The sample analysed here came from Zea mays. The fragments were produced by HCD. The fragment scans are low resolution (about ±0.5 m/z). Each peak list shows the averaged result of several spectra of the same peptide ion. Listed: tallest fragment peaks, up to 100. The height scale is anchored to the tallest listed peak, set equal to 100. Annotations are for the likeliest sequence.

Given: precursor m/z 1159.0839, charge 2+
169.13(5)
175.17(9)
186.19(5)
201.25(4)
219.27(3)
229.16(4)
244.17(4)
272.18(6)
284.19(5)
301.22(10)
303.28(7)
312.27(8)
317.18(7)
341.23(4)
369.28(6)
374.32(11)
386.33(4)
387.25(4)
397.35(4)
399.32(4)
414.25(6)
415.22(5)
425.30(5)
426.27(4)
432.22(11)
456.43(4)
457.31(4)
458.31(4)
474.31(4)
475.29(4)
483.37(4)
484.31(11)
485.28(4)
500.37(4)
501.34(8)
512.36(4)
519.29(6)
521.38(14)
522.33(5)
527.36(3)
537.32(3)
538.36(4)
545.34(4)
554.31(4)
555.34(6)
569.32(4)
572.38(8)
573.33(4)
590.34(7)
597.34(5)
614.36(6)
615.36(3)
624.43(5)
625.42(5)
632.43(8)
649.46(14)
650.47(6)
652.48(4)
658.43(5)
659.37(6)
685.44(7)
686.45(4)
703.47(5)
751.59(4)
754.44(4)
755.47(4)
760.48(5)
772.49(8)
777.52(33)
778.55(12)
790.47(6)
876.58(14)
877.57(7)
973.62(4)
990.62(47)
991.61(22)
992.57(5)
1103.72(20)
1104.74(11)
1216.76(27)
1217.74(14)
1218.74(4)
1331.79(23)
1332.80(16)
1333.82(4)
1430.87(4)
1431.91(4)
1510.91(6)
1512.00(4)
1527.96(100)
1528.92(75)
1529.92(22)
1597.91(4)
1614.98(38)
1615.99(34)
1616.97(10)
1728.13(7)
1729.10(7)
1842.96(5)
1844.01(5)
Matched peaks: 1527.96 y13, 1528.92 y13+i, 990.62 y8, 1614.98 y14, 1615.99 y14+i, 777.52 y6, 1216.76 y10, 1331.79 y11, 991.61 y8+i, 1103.72 y9, 1332.80 y11+i, 1217.74 y10+i, 876.58 y7, 521.38 y4, 649.46 y5, 778.55 y6+i, 374.32 y3, 1104.74 y9+i, 175.17 y1, 772.49 b8-H2O, 572.38 b6-H2O, 632.43 y5-NH3, 1728.13 y15, 1729.10 y15+i, 303.28 y2, 590.34 b6, 877.57 y7+i, 685.44 b7-H2O, 1510.91 y13-NH3, 790.47 b8, 272.18 b3-H2O, 650.47 y5+i, 522.33 y4+i, 760.48 y6-NH3, 703.47 b7, 475.29 b5, 1430.87 y12, 458.31 b5-NH3, 1512.00 y13-NH3+i, 973.62 y8-NH3, 1431.91 y12+i, 1597.91 y14-NH3
Top hit: ASMGQDLSPVDLINVQQFAQR (0.99)
Monoisotopic mass: 2316.1532 Da
Cleavages seen: 16 of 20